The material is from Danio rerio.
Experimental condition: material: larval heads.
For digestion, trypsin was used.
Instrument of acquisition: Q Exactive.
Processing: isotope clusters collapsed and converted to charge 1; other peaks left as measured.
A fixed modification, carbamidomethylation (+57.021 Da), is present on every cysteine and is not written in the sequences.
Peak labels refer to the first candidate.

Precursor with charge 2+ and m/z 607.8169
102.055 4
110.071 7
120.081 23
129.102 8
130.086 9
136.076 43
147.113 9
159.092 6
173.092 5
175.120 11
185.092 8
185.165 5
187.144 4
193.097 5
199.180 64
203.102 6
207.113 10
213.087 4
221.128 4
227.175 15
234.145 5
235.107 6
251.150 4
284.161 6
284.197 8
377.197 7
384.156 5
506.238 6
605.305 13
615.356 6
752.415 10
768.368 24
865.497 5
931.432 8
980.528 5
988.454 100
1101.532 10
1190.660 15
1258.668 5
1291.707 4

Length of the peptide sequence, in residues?
It contains 10 residues.

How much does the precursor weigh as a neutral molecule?
That works out to 1213.619 Da: (m/z − 1.00728) × 2.

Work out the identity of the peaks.
102.06: imm(E)
136.08: imm(Y)
175.12: y1
199.18: a2
227.18: b2
284.20: b3
377.20: y3
384.16: int(GYY)
506.24: y4
605.31: y5
768.37: y6
931.43: y7
988.45: y8
1101.53: y9

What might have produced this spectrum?
IIGYYVEAMR (0.99)

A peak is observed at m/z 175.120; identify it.
The ion observed at m/z 175.120 is y1. It represents the last residue (R), charge 1+.

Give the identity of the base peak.
The peak at m/z 988.454 is the ion y8, which here means the last 8 residues (GYYVEAMR), charge 1+.